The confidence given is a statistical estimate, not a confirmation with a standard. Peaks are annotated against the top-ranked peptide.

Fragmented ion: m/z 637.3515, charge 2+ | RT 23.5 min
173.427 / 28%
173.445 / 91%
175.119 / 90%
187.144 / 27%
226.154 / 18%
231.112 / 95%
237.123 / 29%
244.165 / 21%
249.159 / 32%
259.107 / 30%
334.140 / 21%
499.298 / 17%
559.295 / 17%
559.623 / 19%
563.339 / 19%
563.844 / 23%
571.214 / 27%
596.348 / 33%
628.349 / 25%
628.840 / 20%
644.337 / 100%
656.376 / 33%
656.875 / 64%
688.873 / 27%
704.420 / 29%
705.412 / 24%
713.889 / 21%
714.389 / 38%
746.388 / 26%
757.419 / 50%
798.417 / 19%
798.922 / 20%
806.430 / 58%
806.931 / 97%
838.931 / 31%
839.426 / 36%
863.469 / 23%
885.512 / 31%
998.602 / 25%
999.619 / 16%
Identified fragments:
175.119	y1 +R
644.337	y6
757.419	y7 +L
885.512	y8 +K
998.602	y9 +I
628.349	prec-H2O++
628.840	prec-NH3++
Candidates: {"QM(ox)IKLPGDTVR": 0.99}
Calculated mass: 1272.6860 Da
Error: +1.9 ppm
Intensity explained: 23%
Backbone bonds with an ion: 5 of 10
Source protein: Lon protease (lon, Q180E4)
Species: Clostridioides difficile
Precursor neutral mass: 1272.688 Da
Residues the ladder does not order: Q1-M2, P6-V10

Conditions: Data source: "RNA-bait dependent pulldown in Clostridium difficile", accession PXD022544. Organism of origin: Clostridioides difficile 630. Conditions of this sample: strain: 630; material: cell lysate; extract: RNA-bait pull-down eluate (streptavidin beads). Proteins were subjected to digestion with trypsin. Instrument and fragmentation method: Orbitrap Fusion, HCD.